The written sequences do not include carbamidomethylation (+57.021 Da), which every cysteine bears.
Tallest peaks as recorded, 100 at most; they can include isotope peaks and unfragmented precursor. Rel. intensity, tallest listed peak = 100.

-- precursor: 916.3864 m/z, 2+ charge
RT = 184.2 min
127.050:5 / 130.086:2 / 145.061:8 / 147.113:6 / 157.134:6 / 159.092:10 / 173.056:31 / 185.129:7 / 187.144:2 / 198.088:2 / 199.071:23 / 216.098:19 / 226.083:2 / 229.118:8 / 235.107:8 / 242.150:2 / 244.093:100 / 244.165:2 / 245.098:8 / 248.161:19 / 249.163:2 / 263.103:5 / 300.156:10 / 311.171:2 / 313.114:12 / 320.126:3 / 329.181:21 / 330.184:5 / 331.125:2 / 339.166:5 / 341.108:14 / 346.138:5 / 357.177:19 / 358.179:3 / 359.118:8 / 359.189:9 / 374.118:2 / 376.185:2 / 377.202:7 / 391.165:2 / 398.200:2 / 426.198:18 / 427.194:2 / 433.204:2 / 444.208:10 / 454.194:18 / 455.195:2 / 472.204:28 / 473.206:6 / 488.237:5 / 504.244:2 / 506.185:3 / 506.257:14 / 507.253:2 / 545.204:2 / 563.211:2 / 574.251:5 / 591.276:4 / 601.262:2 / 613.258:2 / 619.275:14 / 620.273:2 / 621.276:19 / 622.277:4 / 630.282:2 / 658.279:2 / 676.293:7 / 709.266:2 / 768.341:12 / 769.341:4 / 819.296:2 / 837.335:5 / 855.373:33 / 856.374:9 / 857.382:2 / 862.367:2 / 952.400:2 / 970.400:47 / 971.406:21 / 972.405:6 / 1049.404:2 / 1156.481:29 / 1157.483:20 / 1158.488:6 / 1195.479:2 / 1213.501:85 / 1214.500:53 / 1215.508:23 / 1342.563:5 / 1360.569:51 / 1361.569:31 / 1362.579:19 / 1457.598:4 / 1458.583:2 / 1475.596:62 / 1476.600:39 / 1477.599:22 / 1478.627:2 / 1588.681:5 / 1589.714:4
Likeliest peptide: N[Deamidated]GALDFGWDSFDEETK - very high, 99%
Mods: deamidation on N1
Elemental formula: C81H110N18O31
Calculated monoisotopic mass: 1830.7584 Da
Error: -0.1 ppm
Share of listed intensity explained: 87%
Bond coverage: 13 of 15
Neutral mass: 1830.758 Da
Peak assignments: 130.086 -> y1-NH3 | 145.061 -> a2 | 147.113 -> y1 | 157.134 -> int. AL-CO | 159.092 -> imm(W) | 173.056 -> b2 | 185.129 -> int. AL | 216.098 -> a3 | 226.083 -> b3-H2O | 229.118 -> int. LD | 235.107 -> int. SF | 242.150 -> int. GAL | 244.093 -> b3 | 245.098 -> b3 iso1 | 248.161 -> y2 | 249.163 -> y2 iso1 | 263.103 -> int. DF | 300.156 -> int. ALD | 320.126 -> int. DFG | 329.181 -> a4 | 330.184 -> a4 iso1 | 339.166 -> b4-H2O | 357.177 -> b4 | 358.179 -> b4 iso1 | 359.189 -> y3-H2O | 374.118 -> int. DEE | 376.185 -> int. LDF | 377.202 -> y3 | 444.208 -> a5 | 454.194 -> b5-H2O | 455.195 -> b5-H2O iso1 | 472.204 -> b5 | 473.206 -> b5 iso1 | 488.237 -> y4-H2O | 591.276 -> a6 | 601.262 -> b6-H2O | 619.275 -> b6 | 620.273 -> b6 iso1 | 621.276 -> y5 | 622.277 -> y5 iso1 | 658.279 -> b7-H2O | 676.293 -> b7 | 768.341 -> y6 | 769.341 -> y6 iso1 | 855.373 -> y7 | 856.374 -> y7 iso1 | 857.382 -> y7 iso2 | 862.367 -> b8 | 970.400 -> y8 | 971.406 -> y8 iso1 | 972.405 -> y8 iso2 | 1156.481 -> y9 | 1157.483 -> y9 iso1 | 1158.488 -> y9 iso2 | 1195.479 -> y10-H2O | 1213.501 -> y10 | 1214.500 -> y10 iso1 | 1215.508 -> y10 iso2 | 1342.563 -> y11-H2O | 1360.569 -> y11 | 1361.569 -> y11 iso1 | 1362.579 -> y11 iso2 | 1457.598 -> y12-H2O | 1458.583 -> y12-NH3 | 1475.596 -> y12 | 1476.600 -> y12 iso1 | 1477.599 -> y12 iso2 | 1588.681 -> y13

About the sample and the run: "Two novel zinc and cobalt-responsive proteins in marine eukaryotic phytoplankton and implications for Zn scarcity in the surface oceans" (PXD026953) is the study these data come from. Sample details: organism: Thalassiosira pseudonana; strain: CCMP1335; material: whole cells; treatment: zinc added (no cobalt); time: log phase; medium: EDTA-buffered trace metal seawater medium. The proteins underwent trypsin digestion. MS used: Q Exactive.